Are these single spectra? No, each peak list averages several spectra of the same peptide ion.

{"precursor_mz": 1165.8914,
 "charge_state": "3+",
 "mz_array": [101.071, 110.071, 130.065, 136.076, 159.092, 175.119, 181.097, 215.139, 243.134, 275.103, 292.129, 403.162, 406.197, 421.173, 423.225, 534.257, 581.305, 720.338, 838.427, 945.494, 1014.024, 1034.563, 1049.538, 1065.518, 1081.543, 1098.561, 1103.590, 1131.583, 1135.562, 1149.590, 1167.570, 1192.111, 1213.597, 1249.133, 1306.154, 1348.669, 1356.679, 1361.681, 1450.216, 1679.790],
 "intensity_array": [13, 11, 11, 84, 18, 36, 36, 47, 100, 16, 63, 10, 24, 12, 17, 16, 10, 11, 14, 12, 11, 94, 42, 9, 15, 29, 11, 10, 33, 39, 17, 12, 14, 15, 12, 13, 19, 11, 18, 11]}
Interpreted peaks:
ion	m/z
y1	175.119
y5	581.305
y10	1098.561
y11	1213.597
y20++	1081.543
y22++	1167.570
b2	243.134
b3	406.197
b4	534.257
b5	720.338
y10-CH4SO	1034.563
y11-CH4SO	1149.590
y13-CH4SO	1361.681
y20-CH4SO++	1049.538
y22-CH4SO++	1135.562
a2	215.139
internal YQ	292.129
internal EYQ-H2O	403.162
internal EYQ	421.173
immonium Q	101.071
immonium H	110.071
immonium Y	136.076
immonium W	159.092
Sequences that fit: {"LEYQWTNNIGDAHTIGTRPDN[+0.9840]GM[+15.9949]LSLGVSYR": "90%"}
Formula: C151H231N43O51S
Calculated mass: 3494.6525 Da
Matched intensity: 75%
Protein match: Outer membrane protein A (ompA, P0A910)
Location: 160-190
Protein's organism: Escherichia coli
Order not fixed by the main ion series: L1-E2, T6-I9, G10-D11, A12-D20, G22-L26, G27-Y30

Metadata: The biological source of the sample is Escherichia coli. Precursor fragmentation: HCD.